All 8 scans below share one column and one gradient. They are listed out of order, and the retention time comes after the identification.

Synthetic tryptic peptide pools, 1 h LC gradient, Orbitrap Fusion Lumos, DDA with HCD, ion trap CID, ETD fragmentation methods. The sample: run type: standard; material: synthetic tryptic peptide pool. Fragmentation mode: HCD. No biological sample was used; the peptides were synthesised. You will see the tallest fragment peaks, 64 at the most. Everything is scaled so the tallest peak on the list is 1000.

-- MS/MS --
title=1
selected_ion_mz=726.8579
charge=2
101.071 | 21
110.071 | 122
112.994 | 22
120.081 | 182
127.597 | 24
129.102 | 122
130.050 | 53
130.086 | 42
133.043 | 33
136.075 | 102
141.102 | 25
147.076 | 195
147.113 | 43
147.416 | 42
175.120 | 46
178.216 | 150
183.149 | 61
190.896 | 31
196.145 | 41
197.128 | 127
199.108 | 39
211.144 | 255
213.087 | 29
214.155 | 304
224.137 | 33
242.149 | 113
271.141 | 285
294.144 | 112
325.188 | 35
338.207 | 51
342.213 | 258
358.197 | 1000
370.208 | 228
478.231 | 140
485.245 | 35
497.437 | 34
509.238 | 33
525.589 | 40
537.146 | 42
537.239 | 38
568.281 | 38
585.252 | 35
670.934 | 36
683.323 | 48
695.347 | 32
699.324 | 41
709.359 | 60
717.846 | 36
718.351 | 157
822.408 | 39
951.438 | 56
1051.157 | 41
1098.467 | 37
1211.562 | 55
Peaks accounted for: 101.071 [a1] | 120.081 [immonium F] | 130.050 [y1-NH3] | 147.076 [y1] | 214.155 [a2] | 224.137 [b2-H2O] | 242.149 [b2] | 294.144 [y2] | 338.207 [b3-NH3] | 478.231 [y4] | 485.245 [b4-NH3] | 717.846 [precursor-H2O 2+] | 718.351 [precursor-NH3 2+] | 822.408 [y7] | 951.438 [y8] | 1098.467 [y9] | 1211.562 [y10]
Candidate sequences: {"QILM[Oxidation]EEKSPSFQ": "99%"}
RT (min): 28.7

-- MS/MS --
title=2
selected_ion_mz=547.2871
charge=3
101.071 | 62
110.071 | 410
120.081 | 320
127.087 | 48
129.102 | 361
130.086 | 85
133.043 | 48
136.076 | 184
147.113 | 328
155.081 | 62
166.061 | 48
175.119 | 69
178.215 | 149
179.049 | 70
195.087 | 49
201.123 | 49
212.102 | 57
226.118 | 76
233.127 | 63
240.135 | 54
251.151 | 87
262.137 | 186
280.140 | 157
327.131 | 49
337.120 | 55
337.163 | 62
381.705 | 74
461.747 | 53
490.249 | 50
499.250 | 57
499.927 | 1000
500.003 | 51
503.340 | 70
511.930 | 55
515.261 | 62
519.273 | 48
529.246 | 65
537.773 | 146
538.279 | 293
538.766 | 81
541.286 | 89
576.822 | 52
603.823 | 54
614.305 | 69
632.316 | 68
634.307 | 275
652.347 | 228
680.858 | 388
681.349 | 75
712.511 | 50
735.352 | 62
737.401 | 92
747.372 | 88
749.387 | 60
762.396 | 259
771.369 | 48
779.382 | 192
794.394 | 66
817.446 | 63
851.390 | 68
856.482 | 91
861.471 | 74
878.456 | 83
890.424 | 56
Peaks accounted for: 110.071 [immonium H] | 120.081 [immonium F] | 127.087 [internal GP-CO] | 129.102 [y1-H2O] | 130.086 [y1-NH3] | 147.113 [y1] | 155.081 [internal GP] | 195.087 [internal HG] | 262.137 [y2] | 280.140 [b3] | 337.163 [b4] | 381.705 [y7 2+] | 499.927 [y14 3+] | 519.273 [y5] | 541.286 [precursor-H2O 3+] | 603.823 [y11 2+] | 614.305 [b7-H2O] | 632.316 [b7] | 634.307 [y6] | 652.347 [y12 2+] | 680.858 [y13 2+] | 681.349 [b14-NH3 2+] | 747.372 [b15 2+] | 749.387 [y14 2+] | 762.396 [y7] | 779.382 [b8] | 861.471 [y8] | 878.456 [b9]
Candidate sequences: {"AAHGPPTFVKDSAVDK": "99%"}
RT (min): 20.3

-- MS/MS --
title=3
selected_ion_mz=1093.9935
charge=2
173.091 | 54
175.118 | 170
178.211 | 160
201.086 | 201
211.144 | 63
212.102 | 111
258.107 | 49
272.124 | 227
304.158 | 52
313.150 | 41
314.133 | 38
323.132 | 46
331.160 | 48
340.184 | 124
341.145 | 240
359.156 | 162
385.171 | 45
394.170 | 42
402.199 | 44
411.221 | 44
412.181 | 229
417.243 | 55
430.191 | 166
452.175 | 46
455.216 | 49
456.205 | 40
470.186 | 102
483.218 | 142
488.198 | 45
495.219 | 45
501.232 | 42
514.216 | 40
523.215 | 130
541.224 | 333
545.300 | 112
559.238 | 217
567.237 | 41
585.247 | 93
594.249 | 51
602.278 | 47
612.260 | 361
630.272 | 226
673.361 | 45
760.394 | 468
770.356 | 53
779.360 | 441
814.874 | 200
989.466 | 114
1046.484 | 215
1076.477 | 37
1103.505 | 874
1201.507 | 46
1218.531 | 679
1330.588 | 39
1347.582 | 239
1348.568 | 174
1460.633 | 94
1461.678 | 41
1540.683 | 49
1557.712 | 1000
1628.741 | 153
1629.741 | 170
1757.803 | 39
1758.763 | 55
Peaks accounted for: 173.091 [a2] | 175.118 [y1] | 201.086 [b2] | 211.144 [internal PL] | 258.107 [b3] | 272.124 [internal AEA] | 304.158 [y2] | 331.160 [a4] | 340.184 [internal PLE] | 341.145 [b4-H2O] | 359.156 [b4] | 402.199 [a5] | 411.221 [internal EAPL] | 412.181 [b5-H2O] | 417.243 [y3] | 430.191 [b5] | 455.216 [internal PLEN[Deamidated]] | 541.224 [b6-H2O] | 545.300 [y5] | 559.238 [b6] | 602.278 [a7] | 612.260 [b7-H2O] | 630.272 [b7] | 673.361 [y7] | 760.394 [y8] | 770.356 [y17-H2O 2+] | 779.360 [y17 2+] | 814.874 [y18 2+] | 989.466 [y11] | 1046.484 [y12] | 1103.505 [y13] | 1201.507 [y14-NH3] | 1218.531 [y14] | 1347.582 [y15] | 1348.568 [y15 M+1] | 1460.633 [y16] | 1540.683 [y17-NH3] | 1557.712 [y17] | 1628.741 [y18] | 1629.741 [y18 M+1] | 1757.803 [y19]
Candidate sequences: {"AEGTAEAPLEN[Deamidated]GGGGDSGAGALER": "99%"}
RT (min): 27.2

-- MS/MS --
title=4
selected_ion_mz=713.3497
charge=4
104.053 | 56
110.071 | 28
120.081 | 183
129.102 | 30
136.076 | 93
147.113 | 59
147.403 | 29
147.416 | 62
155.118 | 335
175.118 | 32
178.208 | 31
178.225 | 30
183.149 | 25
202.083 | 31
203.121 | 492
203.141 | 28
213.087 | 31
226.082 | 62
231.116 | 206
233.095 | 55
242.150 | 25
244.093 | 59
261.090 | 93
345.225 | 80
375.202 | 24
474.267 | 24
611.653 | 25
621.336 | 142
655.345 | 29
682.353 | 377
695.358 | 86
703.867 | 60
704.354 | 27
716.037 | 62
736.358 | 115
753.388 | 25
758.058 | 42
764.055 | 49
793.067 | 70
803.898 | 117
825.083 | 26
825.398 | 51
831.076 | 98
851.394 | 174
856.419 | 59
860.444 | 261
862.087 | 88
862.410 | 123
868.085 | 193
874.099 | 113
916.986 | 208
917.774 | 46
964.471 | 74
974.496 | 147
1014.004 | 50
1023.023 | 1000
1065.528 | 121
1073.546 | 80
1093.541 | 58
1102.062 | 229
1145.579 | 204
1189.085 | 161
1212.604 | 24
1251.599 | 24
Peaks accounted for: 104.053 [immonium M] | 110.071 [immonium H] | 120.081 [immonium F] | 175.118 [y1] | 202.083 [internal NS] | 203.121 [a2] | 213.087 [internal PD] | 226.082 [internal EN-H2O] | 231.116 [b2] | 233.095 [internal ME-CO] | 244.093 [internal EN] | 261.090 [internal ME] | 345.225 [y3] | 474.267 [y4] | 611.653 [y15 3+] | 621.336 [y5] | 682.353 [y17 3+] | 716.037 [y18 3+] | 736.358 [y6] | 753.388 [y12 2+] | 764.055 [y20 3+] | 803.898 [y13 2+] | 831.076 [y22 3+] | 851.394 [y7] | 860.444 [y14 2+] | 874.099 [y23 3+] | 916.986 [y15 2+] | 917.774 [y24 3+] | 964.471 [y8] | 974.496 [y16 2+] | 1014.004 [y17-H2O 2+] | 1023.023 [y17 2+] | 1065.528 [y9] | 1073.546 [y18 2+] | 1093.541 [y19-NH3 2+] | 1102.062 [y19 2+] | 1145.579 [y20 2+] | 1189.085 [b21 2+] | 1212.604 [y10]
Candidate sequences: {"VMENSSGTPDILTRHFTIDDFEIGR": "99%"}
RT (min): 44.9

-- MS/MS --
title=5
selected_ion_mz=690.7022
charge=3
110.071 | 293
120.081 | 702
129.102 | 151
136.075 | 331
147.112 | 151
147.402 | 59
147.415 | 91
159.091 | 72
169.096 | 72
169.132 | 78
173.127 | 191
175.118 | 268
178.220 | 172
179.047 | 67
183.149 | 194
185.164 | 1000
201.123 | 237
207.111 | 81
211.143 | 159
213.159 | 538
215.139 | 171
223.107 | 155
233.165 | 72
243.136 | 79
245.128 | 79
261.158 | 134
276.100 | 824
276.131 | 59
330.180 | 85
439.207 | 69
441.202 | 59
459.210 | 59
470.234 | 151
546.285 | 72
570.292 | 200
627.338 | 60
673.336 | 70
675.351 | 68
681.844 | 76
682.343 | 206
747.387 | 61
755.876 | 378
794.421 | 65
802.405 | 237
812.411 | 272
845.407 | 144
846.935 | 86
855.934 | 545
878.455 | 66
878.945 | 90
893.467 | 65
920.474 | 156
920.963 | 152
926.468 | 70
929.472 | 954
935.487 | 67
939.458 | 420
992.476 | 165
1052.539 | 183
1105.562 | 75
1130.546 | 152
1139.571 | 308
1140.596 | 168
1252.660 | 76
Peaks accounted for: 110.071 [immonium H] | 120.081 [immonium F] | 173.127 [internal SL-CO] | 175.118 [y1] | 185.164 [a2] | 201.123 [internal SL] | 213.159 [b2] | 215.139 [internal LE-CO] | 233.165 [internal IF-CO] | 243.136 [internal LE] | 261.158 [internal IF] | 459.210 [internal SLEE] | 470.234 [y7 2+] | 546.285 [y4] | 570.292 [y9 2+] | 682.343 [y11-H2O 2+] | 755.876 [y12 2+] | 802.405 [y6] | 812.411 [y13 2+] | 846.935 [y14-H2O 2+] | 855.934 [y14 2+] | 920.963 [y15-NH3 2+] | 929.472 [y15 2+] | 939.458 [y7] | 1052.539 [y8] | 1139.571 [y9] | 1252.660 [y10]
Candidate sequences: {"VIFSLEELSLHQQEIER": "99%"}
RT (min): 44.4

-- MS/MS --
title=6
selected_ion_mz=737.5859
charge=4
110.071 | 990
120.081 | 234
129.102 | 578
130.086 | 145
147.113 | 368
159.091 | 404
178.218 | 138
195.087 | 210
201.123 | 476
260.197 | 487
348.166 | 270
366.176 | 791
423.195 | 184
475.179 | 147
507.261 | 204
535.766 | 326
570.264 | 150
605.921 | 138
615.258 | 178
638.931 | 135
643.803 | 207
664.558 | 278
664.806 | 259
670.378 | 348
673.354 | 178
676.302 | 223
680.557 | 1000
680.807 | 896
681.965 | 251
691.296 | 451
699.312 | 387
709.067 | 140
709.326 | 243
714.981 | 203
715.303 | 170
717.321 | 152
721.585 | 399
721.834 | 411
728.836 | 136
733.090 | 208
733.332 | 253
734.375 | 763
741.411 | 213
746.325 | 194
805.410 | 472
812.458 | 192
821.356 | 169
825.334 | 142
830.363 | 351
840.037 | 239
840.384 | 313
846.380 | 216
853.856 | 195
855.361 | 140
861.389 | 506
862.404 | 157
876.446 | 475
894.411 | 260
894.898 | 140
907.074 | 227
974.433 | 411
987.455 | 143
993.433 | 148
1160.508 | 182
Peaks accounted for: 110.071 [immonium H] | 120.081 [immonium F] | 129.102 [y1-H2O] | 130.086 [y1-NH3] | 147.113 [y1] | 159.091 [immonium W] | 195.087 [internal HG] | 201.123 [a2] | 260.197 [y2] | 348.166 [b3-H2O] | 366.176 [b3] | 423.195 [b4] | 475.179 [internal PM[Oxidation]TE] | 507.261 [y9 2+] | 535.766 [y10 2+] | 570.264 [b5] | 643.803 [y12 2+] | 670.378 [y6-CH4SO] | 680.557 [y23 4+] | 680.807 [y23 4+ M+1] | 691.296 [b17 3+] | 699.312 [b6] | 709.326 [b11 2+] | 714.981 [b18 3+] | 721.585 [precursor-CH4SO 4+] | 721.834 [precursor-CH4SO 4+ M+1] | 733.090 [precursor-H2O 4+] | 733.332 [precursor-NH3 4+] | 734.375 [y6] | 741.411 [y7-CH4SO] | 805.410 [y7] | 812.458 [y8-CH4SO] | 821.356 [y15-H2O 2+] | 830.363 [y15 2+] | 846.380 [b7] | 861.389 [y22 3+] | 862.404 [y16-CH4SO 2+] | 876.446 [y8] | 894.411 [y16 2+] | 894.898 [y16 2+ M+1] | 907.074 [y23 3+] | 974.433 [b8] | 987.455 [y17 2+] | 1160.508 [b9]
Candidate sequences: {"DIHGFEFQWKEDETN[Deamidated]GHAAPM[Oxidation]TEIK": "95%"}
RT (min): 35.7

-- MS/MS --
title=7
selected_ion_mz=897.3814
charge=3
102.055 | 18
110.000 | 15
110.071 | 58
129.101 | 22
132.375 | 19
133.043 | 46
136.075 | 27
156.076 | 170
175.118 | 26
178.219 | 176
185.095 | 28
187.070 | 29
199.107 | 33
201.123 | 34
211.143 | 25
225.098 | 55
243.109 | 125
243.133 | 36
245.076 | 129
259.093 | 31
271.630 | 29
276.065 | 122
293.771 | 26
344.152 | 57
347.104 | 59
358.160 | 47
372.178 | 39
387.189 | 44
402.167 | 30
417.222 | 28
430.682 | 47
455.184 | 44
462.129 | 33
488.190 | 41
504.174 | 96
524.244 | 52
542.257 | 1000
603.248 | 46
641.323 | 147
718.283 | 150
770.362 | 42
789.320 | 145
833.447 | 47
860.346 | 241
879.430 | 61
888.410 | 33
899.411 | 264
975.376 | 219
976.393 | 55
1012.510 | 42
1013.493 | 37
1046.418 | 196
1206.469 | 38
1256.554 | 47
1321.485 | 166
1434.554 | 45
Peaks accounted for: 102.055 [immonium E] | 110.071 [immonium H] | 133.043 [immonium C(cam)] | 136.075 [immonium Y] | 156.076 [y1] | 187.070 [internal DA] | 199.107 [internal PT] | 225.098 [b2] | 243.109 [y2] | 243.133 [internal EI] | 245.076 [internal DE] | 259.093 [internal EE] | 271.630 [y5 2+] | 276.065 [internal C[Carbamidomethyl]D] | 344.152 [y3] | 347.104 [internal DAC[Carbamidomethyl]] | 358.160 [internal IDE] | 372.178 [internal EIE] | 387.189 [internal PTTS] | 402.167 [internal SQDA] | 430.682 [b8 2+] | 462.129 [internal DAC[Carbamidomethyl]D] | 488.190 [b9 2+] | 504.174 [internal C[Carbamidomethyl]DID] | 524.244 [y5-H2O] | 542.257 [y5] | 603.248 [b5] | 641.323 [y6] | 718.283 [b6] | 770.362 [y7] | 789.320 [b7] | 860.346 [b8] | 899.411 [y8] | 975.376 [b9] | 976.393 [b9 M+1] | 1012.510 [y9] | 1046.418 [b10] | 1206.469 [b11] | 1256.554 [y11] | 1321.485 [b12] | 1434.554 [b13]
Candidate sequences: {"HSYSQDAADAC[Carbamidomethyl]DIDEIEEVPTTSH": "90%"}
RT (min): 33.1

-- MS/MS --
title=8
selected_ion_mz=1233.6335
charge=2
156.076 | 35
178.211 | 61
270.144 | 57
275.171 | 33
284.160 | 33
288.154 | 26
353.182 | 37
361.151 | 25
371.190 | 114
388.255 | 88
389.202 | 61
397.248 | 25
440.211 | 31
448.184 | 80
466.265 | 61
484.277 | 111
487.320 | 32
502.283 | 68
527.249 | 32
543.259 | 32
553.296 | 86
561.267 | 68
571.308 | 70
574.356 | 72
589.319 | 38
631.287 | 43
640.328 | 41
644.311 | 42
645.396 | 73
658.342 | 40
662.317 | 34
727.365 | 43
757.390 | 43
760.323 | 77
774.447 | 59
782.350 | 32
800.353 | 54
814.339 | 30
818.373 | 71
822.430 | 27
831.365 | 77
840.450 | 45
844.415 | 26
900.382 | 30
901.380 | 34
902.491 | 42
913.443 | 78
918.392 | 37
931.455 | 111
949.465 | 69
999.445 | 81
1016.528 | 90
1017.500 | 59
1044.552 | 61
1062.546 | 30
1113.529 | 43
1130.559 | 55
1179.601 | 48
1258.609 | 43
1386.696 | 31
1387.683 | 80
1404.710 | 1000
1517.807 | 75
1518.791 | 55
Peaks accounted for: 270.144 [b3-H2O] | 275.171 [y2] | 288.154 [b3] | 361.151 [internal SC[Carbamidomethyl]L] | 371.190 [b4-H2O] | 388.255 [y3] | 389.202 [b4] | 448.184 [internal LSSC[Carbamidomethyl]] | 484.277 [b5-H2O] | 487.320 [y4] | 502.283 [b5] | 571.308 [b6-H2O] | 574.356 [y5] | 589.319 [b6] | 631.287 [internal PQYNQ] | 645.396 [y6] | 658.342 [b7-H2O] | 760.323 [internal PQYNQE] | 818.373 [b8-H2O] | 902.491 [y8] | 931.455 [b9-H2O] | 949.465 [b9] | 1016.528 [y9] | 1044.552 [b10-H2O] | 1062.546 [b10] | 1179.601 [y10] | 1386.696 [y12-H2O] | 1387.683 [y12-NH3] | 1404.710 [y12] | 1517.807 [y13] | 1518.791 [y13 M+1]
Candidate sequences: {"SSLTLSSC[Carbamidomethyl]LIPQYNQEASVLQK": "99%"}
RT (min): 44.8